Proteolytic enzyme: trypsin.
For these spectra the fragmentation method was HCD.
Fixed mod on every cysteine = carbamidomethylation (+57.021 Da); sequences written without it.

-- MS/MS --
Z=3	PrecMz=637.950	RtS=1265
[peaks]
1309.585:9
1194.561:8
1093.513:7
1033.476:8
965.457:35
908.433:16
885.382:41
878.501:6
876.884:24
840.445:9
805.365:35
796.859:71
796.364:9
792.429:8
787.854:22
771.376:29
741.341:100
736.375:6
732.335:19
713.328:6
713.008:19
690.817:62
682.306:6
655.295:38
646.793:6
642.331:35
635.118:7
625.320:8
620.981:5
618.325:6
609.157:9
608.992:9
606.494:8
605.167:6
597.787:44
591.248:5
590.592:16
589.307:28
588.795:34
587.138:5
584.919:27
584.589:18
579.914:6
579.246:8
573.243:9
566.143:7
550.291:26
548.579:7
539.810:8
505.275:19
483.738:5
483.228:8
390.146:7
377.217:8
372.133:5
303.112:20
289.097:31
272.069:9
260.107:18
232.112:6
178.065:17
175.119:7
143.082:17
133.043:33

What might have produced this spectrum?
(carb)-VCQTADTQGHEHQTTR
Assignment confidence: near certain

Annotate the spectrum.
741.341 [y13^2], 796.859 [y14-NH3^2], 690.817 [y12^2], 597.787 [y10^2], 885.382 [y15^2], 655.295 [y11^2], 642.331 [y5], 965.457 [y8], 805.365 [y14^2], 133.043 [imm(C(cam))], 289.097 [internal-CQ], 771.376 [y6], 876.884 [y15-NH3^2], 303.112 [b2], 505.275 [y4], 732.335 [y13-H2O^2], 143.082 [b1], 590.592 [y15^3], 908.433 [y7], 1309.585 [y11], 796.364 [y14-H2O^2], 483.228 [y8^2], 1194.561 [y10], 377.217 [y3], 1093.513 [y9], 390.146 [internal-CQT], 175.119 [y1], 682.306 [y12-NH3^2], 646.793 [y11-NH3^2], 372.133 [internal-CQT-H2O]